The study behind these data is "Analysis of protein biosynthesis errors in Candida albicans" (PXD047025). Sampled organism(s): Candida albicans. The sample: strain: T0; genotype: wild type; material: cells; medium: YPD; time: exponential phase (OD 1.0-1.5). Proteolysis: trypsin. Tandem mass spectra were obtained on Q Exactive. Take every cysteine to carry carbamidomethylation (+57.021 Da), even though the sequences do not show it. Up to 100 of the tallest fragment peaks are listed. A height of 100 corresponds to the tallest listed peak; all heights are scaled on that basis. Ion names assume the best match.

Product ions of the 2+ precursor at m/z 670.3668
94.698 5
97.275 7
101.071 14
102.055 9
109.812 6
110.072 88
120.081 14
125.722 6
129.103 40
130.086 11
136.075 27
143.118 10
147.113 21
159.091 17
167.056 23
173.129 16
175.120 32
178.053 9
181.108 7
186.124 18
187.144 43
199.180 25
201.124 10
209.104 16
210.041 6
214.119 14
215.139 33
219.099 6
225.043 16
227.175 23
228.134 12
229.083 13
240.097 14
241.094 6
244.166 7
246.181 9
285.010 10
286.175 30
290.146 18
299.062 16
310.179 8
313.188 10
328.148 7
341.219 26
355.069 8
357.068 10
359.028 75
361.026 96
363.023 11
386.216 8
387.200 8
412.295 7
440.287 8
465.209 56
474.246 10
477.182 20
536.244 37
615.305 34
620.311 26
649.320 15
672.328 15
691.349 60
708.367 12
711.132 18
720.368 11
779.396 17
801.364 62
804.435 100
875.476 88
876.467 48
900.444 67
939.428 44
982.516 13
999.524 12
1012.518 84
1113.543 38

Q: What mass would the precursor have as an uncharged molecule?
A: Neutral mass: 1338.719 Da; formula: (m/z − 1.00728) × 2.

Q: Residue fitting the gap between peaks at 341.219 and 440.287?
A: The difference is 99.068, which corresponds to valine (V), residue mass 99.068.

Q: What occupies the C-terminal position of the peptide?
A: R = arginine.

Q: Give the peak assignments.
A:
| m/z | ion |
|---|---|
| 102.055 | imm(E) |
| 175.120 | y(1) |
| 199.180 | a(2) |
| 227.175 | b(2) |
| 290.146 | y(2) |
| 341.219 | b(3) |
| 412.295 | a(4) |
| 440.287 | b(4) |
| 615.305 | y(5) |
| 801.364 | y(7) |
| 900.444 | y(8) |
| 999.524 | y(9) |
| 1113.543 | y(10) |

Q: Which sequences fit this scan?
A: IINVVGEPIDDR
Certainty: 0.99
Alternative assignments: none found

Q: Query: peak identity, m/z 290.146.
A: Ion: y(2). m/z: 290.146. Corresponds to the last 2 residues (DR), charge 1+.